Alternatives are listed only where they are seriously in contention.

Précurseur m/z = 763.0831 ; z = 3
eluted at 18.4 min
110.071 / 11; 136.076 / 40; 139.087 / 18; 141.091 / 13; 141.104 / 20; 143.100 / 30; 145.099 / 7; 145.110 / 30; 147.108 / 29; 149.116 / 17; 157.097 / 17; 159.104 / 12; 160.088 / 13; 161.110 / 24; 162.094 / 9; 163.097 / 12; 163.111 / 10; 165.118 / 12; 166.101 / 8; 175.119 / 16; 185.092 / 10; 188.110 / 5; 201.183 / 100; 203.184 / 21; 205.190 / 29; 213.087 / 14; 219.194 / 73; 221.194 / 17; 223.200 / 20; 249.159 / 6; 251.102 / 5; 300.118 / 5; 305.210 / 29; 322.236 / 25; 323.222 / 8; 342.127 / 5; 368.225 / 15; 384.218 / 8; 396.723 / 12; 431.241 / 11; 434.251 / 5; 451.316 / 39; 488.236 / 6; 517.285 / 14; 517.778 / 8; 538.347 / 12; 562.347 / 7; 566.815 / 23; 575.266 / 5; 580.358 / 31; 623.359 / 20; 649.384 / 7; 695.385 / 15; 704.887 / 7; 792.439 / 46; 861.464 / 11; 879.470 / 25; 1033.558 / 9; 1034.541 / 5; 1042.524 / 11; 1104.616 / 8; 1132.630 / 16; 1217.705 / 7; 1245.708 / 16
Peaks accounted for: y1 +K[iTRAQ8plex] = 451.316 | y2 +E = 580.358 | y3 +D = 695.385 | y4 +P = 792.439 | y4++ = 396.723 | y5 +S = 879.470 | y6 +Y = 1042.524 | b3 +[iTRAQ8plex]-TSR = 649.384 | b5 +PD = 861.464 | b5++ = 431.241 | b7 +TA = 1033.558 | b7++ = 517.285 | b8 +V = 1132.630 | b8++ = 566.815 | b9 +L = 1245.708 | b9++ = 623.359 | b10++ +Y = 704.887 | y2-H2O = 562.347 | a9 = 1217.705 | int. SPD = 300.118 | int. PDE = 342.127 | immonium Y = 136.076 | tag ion = 305.210
Peptide call: [iTRAQ8plex]-TSRPDTAVLYSPDEK[iTRAQ8plex]
Estimated confidence: confident, 99%
Monoisotopic mass: 2286.2317 Da | Intensity explained: 36% | Bonds covered: 10 of 14 | Source protein: Transketolase (A0A3Q1FBG6) | Position in protein: 476-490 | Organism: Acanthochromis polyacanthus | Observed mass: 2286.227 Da

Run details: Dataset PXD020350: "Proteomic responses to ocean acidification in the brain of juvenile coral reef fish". Sample organism: Acanthochromis polyacanthus. Digested with trypsin. Acquisition was done on Q Exactive HF.